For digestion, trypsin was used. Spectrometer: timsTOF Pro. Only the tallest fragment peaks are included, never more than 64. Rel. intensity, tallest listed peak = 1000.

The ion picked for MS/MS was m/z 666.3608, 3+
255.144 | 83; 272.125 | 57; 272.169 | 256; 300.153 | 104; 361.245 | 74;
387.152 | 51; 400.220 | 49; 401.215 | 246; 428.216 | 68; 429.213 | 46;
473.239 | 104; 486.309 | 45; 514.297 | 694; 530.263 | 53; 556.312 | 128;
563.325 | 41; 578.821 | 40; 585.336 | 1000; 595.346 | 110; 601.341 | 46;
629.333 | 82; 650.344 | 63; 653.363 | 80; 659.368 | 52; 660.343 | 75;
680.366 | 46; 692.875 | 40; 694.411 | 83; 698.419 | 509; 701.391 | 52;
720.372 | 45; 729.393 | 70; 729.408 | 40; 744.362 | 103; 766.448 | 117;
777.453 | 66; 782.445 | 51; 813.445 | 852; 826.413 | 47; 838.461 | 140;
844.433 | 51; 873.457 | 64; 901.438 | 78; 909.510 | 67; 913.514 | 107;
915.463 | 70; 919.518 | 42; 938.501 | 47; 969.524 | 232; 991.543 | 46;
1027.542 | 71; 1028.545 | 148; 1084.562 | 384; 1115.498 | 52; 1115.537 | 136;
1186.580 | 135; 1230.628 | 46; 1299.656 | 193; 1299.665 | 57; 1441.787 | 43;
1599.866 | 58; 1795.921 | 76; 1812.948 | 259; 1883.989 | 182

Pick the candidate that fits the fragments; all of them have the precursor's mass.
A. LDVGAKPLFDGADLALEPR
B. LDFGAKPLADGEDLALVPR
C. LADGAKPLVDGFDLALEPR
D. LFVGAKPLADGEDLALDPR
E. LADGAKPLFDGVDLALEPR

LADGAKPLFDGVDLALEPR, labeled E.

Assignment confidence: 99%
Assigned peaks: {"255.144": "y2-NH3+", "272.125": "internal-DGV", "272.169": "y2+", "300.153": "b3+", "387.152": "internal-DGVD", "400.220": "a5+", "401.215": "y3+", "428.216": "b5+", "473.239": "internal-PLFD", "486.309": "internal-KPLF", "514.297": "y4+", "530.263": "internal-PLFDG", "556.312": "b6+", "585.336": "y5+", "629.333": "internal-PLFDGV", "653.363": "b7+", "698.419": "y6+", "766.448": "b8+", "813.445": "y7+", "913.514": "b9+", "969.524": "y9+", "1028.545": "b10+", "1084.562": "y10+", "1299.656": "b13+", "1441.787": "y13+", "1795.921": "y17-NH3+", "1812.948": "y17+", "1883.989": "y18+"}
Likely interfering peptide: GPASALYGSDGLAGSVSFITK [z=3] - y3+ 361.245, y5+ 595.346, y6+ 694.411, y9+ 909.510